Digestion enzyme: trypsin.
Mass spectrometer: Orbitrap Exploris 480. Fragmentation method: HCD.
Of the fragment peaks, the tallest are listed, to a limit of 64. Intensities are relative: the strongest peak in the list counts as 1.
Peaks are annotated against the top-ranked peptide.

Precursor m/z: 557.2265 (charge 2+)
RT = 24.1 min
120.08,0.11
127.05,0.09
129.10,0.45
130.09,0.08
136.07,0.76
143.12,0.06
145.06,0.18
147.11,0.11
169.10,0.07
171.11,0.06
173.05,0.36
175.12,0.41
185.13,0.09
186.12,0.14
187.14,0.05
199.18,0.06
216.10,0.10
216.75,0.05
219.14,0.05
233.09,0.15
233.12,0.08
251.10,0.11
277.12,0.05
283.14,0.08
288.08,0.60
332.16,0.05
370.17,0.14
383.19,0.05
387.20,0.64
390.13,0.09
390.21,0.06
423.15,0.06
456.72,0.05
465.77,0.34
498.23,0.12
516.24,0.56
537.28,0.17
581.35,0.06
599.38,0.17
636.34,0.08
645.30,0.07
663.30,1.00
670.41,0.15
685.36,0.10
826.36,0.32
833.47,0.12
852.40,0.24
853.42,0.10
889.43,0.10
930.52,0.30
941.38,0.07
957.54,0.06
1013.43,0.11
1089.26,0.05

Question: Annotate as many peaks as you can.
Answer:
ion	m/z
y1	175.12
y3	387.20
y4	516.24
y5	663.30
y5++	332.16
y6	826.36
b2	173.05
b3	288.08
y3-NH3	370.17
y4-H2O	498.23
y5-H2O	645.30
a2	145.06
int(FE)	277.12
imm(F)	120.08
imm(Y)	136.07

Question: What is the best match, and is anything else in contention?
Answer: DGDYFEPDR
Chance of being right: 0.99